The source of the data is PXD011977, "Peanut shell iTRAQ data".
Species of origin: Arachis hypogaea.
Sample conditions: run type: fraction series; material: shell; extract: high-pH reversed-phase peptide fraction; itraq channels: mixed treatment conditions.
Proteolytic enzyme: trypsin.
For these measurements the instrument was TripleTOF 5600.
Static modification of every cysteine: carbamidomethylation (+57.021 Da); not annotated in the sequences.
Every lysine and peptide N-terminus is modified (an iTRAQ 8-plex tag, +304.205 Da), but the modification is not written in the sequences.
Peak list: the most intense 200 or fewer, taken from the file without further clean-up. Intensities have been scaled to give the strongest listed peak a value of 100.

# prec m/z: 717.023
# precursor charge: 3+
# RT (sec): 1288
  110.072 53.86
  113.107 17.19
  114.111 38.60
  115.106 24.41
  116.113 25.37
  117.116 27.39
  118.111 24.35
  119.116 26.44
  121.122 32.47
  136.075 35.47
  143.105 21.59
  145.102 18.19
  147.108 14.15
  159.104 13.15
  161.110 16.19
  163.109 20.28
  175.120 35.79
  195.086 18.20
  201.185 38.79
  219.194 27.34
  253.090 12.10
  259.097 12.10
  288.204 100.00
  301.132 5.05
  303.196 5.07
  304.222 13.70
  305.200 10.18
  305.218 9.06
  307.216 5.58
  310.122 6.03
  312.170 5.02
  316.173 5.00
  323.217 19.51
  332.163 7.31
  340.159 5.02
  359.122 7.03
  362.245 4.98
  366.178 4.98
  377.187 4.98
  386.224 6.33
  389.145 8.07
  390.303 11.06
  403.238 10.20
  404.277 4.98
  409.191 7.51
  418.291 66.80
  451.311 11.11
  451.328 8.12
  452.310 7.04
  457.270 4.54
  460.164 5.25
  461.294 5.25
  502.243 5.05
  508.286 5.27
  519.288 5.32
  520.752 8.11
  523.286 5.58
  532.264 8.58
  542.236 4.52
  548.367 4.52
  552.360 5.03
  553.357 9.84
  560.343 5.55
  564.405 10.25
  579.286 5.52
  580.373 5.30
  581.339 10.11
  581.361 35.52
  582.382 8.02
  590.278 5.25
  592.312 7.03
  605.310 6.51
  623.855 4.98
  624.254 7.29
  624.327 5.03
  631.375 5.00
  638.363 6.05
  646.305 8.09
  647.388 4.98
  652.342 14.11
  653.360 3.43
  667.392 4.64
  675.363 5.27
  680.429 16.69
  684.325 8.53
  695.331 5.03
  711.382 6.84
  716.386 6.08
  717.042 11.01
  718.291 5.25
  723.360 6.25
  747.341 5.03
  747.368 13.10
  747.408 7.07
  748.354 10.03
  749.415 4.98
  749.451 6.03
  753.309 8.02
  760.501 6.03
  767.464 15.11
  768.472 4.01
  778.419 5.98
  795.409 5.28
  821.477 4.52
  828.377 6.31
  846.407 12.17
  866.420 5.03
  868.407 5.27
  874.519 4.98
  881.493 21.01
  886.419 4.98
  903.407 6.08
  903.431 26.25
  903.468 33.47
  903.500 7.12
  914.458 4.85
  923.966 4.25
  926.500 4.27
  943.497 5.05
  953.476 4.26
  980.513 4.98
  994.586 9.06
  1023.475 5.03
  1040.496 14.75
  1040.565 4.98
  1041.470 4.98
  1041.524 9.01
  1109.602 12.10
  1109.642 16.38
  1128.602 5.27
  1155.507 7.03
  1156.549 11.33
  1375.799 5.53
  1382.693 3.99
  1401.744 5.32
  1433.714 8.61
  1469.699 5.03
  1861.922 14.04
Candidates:
* LYVSNLDHGVTNEDIR 99%
Modifications: only the fixed ones
Bond coverage: 15 of 15
Protein: RRM domain-containing protein (Ahy_A03g011316, A0A445DQD6)
Location: 105-120
Taxon: Arachis hypogaea
Precursor neutral mass: 2148.047 Da
Order taken from the database: none
Ion assignments:
* 110.072 = Imm-H
* 113.107 = tag reporter
* 114.111 = tag reporter
* 115.106 = tag reporter
* 116.113 = tag reporter
* 117.116 = tag reporter
* 118.111 = tag reporter
* 119.116 = tag reporter
* 121.122 = tag reporter
* 136.075 = Imm-Y
* 175.120 = y1
* 195.086 = internal HG
* 253.090 = internal DH
* 288.204 = y2
* 305.218 = whole tag
* 359.122 = internal NED
* 366.178 = internal LDH
* 390.303 = a1
* 403.238 = y3
* 418.291 = b1
* 460.164 = internal TNED
* 520.752 = y9^2
* 532.264 = y4
* 553.357 = a2
* 581.361 = b2
* 623.855 = b8^2
* 646.305 = y5
* 652.342 = b9^2
* 680.429 = b3
* 711.382 = precursor-17^3
* 717.042 = precursor^3
* 747.368 = y6
* 749.451 = b4-18
* 767.464 = b4
* 768.472 = b4+i
* 846.407 = y7
* 866.420 = y15^2
* 881.493 = b5
* 886.419 = y8-17
* 903.468 = y8
* 994.586 = b6
* 1023.475 = y9-17
* 1040.496 = y9
* 1109.602 = b7
* 1155.507 = y10
* 1382.693 = y12
* 1469.699 = y13
* 1861.922 = b14